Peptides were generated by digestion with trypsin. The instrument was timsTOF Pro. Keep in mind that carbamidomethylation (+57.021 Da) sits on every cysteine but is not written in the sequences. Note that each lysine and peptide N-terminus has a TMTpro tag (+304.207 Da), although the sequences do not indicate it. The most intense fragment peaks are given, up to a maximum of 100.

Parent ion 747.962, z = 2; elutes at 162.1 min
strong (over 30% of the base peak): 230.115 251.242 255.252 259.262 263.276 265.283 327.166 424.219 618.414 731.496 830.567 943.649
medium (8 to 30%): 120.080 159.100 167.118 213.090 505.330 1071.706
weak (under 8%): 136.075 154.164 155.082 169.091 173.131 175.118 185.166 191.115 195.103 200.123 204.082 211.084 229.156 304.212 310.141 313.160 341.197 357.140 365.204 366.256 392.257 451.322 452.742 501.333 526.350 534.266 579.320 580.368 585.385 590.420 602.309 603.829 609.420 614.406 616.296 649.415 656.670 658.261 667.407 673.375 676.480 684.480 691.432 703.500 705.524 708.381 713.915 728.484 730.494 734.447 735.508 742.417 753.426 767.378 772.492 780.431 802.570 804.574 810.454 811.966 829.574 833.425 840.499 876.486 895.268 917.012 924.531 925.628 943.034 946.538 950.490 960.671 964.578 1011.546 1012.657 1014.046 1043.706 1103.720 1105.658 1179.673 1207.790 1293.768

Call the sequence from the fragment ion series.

The neutral mass calculated from the precursor m/z 747.962 and charge 2+ is 1493.909 Da.

Take water plus a proton (19.018) as the start and read the y series from the C-terminus:
y2 230.115: +211.097 = a gap that may be N + P (this step gives no order)
y3 327.166: +97.051 = P
y4 424.219: +97.053 = P
End of the y ladder to MH+: 1070.70 = a gap, left open

b series (read from the N-terminus; start 1.007, a proton):
b2 505.330: +504.323 = a gap that may be L/I + S, or T + V, after taking off the terminal +304.21 (this step gives no order)
b3 618.414: +113.084 = L/I
b4 731.496: +113.082 = L/I
b5 830.567: +99.071 = V
b6 943.649: +113.082 = L/I
b7 1071.706: +128.057 = Q

From these steps alone: {504.323}LLVLQPP{211.097}. Mass does not tell L from I, so L stands for either.

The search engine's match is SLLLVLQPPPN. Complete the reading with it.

504.323 Da is (tmtpro)-SL, whose residues add up to 504.323.
211.097 Da is PN, whose residues add up to 211.096.
Its calculated mass is 1493.914 Da, and the precursor gives 1493.909.

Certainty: 0.99
Annotation: 230.115 [y2], 310.141 [y3-17], 327.166 [y3], 424.219 [y4], 505.330 [b2], 590.420 [a3], 618.414 [b3], 703.500 [a4], 731.496 [b4], 802.570 [a5], 830.567 [b5], 943.649 [b6], 1071.706 [b7]